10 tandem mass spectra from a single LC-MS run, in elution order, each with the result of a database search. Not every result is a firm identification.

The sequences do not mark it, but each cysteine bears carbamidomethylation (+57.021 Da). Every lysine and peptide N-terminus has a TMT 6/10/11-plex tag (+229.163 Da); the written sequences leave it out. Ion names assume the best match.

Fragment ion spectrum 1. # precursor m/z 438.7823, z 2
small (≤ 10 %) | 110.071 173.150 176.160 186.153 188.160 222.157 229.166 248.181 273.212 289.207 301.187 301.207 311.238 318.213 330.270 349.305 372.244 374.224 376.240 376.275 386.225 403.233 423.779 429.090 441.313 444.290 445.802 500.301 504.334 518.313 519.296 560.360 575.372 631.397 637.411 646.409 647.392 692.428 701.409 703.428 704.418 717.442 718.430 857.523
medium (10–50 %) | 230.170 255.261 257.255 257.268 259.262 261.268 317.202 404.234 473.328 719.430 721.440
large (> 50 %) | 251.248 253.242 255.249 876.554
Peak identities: nothing assigned
Matches: not identified

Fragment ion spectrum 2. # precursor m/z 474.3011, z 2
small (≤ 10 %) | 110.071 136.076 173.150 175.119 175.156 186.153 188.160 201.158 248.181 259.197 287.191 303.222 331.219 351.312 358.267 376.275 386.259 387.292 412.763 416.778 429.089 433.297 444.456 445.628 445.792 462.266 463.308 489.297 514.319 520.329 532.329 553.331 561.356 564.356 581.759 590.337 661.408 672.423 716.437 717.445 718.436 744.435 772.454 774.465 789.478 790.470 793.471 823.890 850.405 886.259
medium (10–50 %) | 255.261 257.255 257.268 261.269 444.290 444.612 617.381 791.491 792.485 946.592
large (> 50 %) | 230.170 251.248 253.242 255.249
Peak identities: nothing assigned
Matches: unidentified

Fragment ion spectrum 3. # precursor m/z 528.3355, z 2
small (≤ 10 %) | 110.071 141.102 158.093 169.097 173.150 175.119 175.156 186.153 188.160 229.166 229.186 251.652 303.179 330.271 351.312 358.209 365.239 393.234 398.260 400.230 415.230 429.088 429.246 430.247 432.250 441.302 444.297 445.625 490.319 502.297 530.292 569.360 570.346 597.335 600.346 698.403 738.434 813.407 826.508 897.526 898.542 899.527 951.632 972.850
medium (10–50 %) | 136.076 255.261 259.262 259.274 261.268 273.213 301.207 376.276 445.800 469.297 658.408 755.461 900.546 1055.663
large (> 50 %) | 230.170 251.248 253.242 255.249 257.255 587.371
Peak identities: nothing assigned
Matches: unidentified

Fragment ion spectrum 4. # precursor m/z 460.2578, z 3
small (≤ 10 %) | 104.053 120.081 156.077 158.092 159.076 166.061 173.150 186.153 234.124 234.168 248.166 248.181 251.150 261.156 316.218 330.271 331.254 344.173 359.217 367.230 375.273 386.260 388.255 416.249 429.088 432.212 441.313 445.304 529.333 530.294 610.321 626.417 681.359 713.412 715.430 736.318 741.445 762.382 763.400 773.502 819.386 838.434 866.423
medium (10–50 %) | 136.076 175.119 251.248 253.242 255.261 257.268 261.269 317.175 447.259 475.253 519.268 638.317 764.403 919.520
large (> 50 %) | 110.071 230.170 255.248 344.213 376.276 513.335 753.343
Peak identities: 376.28 y1; 513.34 y2; 626.42 y3; 741.45 y4; 344.21 b1; 475.25 b2; 638.32 b3; 753.34 b4; 866.42 b5; 736.32 b4-NH3; 316.22 a1; 447.26 a2; 610.32 a3; 838.43 a5; 251.15 internal LH; 104.05 imm M; 110.07 imm H; 136.08 imm Y; 230.17 intact tag
Matches:
  NMYDLHK 0.90
Mods: only the fixed ones | Stretches of unproven order: none

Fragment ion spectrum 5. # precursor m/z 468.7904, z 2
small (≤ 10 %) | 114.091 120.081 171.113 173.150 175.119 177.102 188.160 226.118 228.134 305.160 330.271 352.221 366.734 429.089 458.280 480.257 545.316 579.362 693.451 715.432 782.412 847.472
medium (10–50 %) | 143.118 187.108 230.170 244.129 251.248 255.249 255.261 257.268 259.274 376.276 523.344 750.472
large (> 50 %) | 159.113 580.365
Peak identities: nothing assigned
Matches: none found

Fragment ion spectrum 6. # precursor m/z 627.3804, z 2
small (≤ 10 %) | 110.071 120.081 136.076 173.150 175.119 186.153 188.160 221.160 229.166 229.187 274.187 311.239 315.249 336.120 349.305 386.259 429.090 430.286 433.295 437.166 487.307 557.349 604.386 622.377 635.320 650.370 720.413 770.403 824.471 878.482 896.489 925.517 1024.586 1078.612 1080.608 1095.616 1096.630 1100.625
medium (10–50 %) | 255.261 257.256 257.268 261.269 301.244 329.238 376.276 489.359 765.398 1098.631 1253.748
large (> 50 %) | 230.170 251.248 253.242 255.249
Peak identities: 376.28 y1; 489.36 y2; 604.39 y3; 824.47 y5; 925.52 y6; 329.24 b1; 430.29 b2; 487.31 b3; 650.37 b4; 765.40 b5; 878.48 b6; 301.24 a1; 622.38 a4; 1253.75 precursor; 136.08 imm Y; 230.17 intact tag
Matches:
  VTGYDLK 0.80

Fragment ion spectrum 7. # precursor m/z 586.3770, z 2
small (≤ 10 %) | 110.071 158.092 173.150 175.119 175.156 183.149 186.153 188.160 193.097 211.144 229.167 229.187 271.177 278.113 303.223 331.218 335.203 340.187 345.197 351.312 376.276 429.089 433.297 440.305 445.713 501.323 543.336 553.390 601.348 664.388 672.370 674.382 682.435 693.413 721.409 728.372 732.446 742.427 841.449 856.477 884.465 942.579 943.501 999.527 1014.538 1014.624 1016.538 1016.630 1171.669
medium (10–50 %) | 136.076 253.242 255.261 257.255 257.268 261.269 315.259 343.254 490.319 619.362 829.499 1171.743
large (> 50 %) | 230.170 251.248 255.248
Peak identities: 376.28 y1; 433.30 y2; 490.32 y3; 619.36 y4; 732.45 y5; 829.50 y6; 343.25 b1; 440.31 b2; 553.39 b3; 682.44 b4; 601.35 y4-H2O; 315.26 a1; 1171.74 precursor; 230.17 intact tag
Matches:
  LPLEGGK 0.90
Mods: only the fixed ones | Stretches of unproven order: none
Likely interfering peptide: TLGYGYIR/2 at m/z 586.34, with 175.12 y1; 501.32 b3; 664.39 b4; 721.41 b5; 728.37 y6

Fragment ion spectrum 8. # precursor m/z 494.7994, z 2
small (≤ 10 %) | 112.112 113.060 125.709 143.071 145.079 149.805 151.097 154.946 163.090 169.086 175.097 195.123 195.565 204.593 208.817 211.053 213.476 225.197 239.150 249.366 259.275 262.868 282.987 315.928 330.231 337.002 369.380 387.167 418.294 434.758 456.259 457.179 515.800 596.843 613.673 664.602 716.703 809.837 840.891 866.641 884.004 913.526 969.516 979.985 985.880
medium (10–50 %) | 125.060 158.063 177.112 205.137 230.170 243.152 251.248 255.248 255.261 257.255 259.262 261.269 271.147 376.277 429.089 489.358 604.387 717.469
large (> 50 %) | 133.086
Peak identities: nothing assigned
Matches: no peptide assigned

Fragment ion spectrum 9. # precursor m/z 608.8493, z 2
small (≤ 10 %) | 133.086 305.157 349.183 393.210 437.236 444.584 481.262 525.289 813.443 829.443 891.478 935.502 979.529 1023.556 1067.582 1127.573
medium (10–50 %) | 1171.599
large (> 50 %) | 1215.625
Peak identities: nothing assigned
Matches: unknown

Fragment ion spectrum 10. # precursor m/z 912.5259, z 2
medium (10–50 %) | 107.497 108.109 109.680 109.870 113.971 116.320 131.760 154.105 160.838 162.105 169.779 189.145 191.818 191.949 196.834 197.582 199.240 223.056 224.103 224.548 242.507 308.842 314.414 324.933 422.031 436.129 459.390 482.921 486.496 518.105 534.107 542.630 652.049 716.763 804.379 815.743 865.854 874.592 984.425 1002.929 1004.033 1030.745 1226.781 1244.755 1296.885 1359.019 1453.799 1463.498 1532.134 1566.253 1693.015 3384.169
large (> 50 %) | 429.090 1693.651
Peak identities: nothing assigned
Matches: unidentified

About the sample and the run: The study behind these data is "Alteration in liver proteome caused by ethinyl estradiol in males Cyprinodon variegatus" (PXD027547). Biological source: Cyprinodon variegatus. Sample details: run type: fraction series; material: liver; sex: male; TMT mix: 5 ethinyl estradiol 100 ng/L pools and 5 solvent control (DMSO) pools; time: 7 days exposure. Digest: trypsin. Instrument used: LTQ Orbitrap Elite.